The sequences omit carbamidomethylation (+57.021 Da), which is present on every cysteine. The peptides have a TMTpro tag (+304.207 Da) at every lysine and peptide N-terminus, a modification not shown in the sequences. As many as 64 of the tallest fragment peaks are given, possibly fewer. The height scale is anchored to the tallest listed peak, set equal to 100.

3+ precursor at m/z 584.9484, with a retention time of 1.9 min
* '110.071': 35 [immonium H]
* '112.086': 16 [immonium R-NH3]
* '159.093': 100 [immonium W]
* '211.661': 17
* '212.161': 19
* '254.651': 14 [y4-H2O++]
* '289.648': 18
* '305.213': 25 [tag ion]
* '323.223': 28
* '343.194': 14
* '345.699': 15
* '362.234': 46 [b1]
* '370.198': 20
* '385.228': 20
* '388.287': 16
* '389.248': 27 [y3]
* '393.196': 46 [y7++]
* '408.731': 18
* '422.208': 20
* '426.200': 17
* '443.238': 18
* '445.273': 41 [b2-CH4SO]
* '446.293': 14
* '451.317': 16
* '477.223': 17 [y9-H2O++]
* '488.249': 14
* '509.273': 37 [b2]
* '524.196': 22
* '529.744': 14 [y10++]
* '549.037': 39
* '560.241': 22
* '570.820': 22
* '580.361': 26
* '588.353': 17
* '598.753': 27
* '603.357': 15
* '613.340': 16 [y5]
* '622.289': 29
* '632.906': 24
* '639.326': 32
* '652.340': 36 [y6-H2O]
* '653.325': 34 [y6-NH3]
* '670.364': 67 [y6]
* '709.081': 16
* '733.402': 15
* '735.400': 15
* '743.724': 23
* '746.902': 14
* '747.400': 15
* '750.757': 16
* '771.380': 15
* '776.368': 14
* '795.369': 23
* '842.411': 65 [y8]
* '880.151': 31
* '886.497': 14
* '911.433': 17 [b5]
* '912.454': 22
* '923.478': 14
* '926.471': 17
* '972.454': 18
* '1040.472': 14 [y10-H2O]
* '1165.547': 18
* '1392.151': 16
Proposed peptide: GM(+15.99)WSEGN(+0.98)GSHTIR
Confidence in the match: very strong, 98%
Modified residues: oxidation on M2 and deamidation on N7 | Calculated monoisotopic mass: 1751.8222 Da | Precursor error: +0.7 ppm | Share of listed intensity explained: 43% | Backbone bonds with an ion: 8 of 12 | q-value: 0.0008 | Taxon: Homo sapiens | Order taken from the database: S4-E5, S9-H10, T11-R13

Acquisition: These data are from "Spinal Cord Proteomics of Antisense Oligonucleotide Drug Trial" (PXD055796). Taxon: Homo sapiens. Conditions of this sample: run type: fraction series; material: spinal cord tissue; extract: high-pH reversed-phase peptide fraction; fraction: 62. The protease used was trypsin. Instrument: Orbitrap Astral (fragmentation by HCD).